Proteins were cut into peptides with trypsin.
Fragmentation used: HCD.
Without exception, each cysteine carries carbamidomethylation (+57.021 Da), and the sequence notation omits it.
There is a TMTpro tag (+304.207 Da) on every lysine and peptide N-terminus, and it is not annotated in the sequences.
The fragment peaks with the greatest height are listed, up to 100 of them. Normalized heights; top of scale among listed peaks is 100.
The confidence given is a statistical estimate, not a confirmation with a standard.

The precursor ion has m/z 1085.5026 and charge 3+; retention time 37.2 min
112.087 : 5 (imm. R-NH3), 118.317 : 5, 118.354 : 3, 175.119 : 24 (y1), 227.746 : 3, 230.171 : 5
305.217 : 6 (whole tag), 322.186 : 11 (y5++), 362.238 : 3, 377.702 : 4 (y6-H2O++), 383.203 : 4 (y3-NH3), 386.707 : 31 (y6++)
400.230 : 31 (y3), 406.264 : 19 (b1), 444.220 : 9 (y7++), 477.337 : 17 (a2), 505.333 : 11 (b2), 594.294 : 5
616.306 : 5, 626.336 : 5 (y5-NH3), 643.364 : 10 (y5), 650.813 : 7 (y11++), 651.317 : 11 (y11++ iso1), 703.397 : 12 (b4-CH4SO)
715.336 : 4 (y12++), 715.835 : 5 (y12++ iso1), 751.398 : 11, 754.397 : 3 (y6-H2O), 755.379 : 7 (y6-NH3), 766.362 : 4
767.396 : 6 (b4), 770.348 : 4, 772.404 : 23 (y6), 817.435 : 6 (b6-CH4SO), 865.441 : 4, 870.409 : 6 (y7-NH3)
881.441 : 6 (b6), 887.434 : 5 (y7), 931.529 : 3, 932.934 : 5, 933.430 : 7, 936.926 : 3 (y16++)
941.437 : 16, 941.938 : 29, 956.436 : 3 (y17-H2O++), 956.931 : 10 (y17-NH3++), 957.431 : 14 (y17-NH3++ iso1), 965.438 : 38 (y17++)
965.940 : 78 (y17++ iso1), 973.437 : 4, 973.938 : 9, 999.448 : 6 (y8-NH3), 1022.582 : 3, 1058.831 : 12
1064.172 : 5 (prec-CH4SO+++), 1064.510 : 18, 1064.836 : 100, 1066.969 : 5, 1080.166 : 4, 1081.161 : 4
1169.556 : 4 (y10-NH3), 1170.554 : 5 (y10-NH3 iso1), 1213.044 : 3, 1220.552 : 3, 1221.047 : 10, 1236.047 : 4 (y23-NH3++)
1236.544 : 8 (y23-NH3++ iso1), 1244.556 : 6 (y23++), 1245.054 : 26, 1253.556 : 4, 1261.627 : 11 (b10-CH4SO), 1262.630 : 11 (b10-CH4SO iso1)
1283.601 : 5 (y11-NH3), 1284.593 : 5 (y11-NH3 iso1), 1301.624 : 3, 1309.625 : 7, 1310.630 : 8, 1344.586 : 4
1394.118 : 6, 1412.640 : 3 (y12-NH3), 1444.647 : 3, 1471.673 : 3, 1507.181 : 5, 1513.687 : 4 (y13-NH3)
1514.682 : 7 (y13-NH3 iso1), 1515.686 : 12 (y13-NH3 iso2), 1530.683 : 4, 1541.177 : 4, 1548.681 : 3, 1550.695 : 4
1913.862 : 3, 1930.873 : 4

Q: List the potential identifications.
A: TVM(+15.99)DGGLESDGPNMTENGLEDESRPQR - 0.95

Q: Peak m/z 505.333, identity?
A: m/z 505.333: b2, the first 2 residues (TV), charge 1+.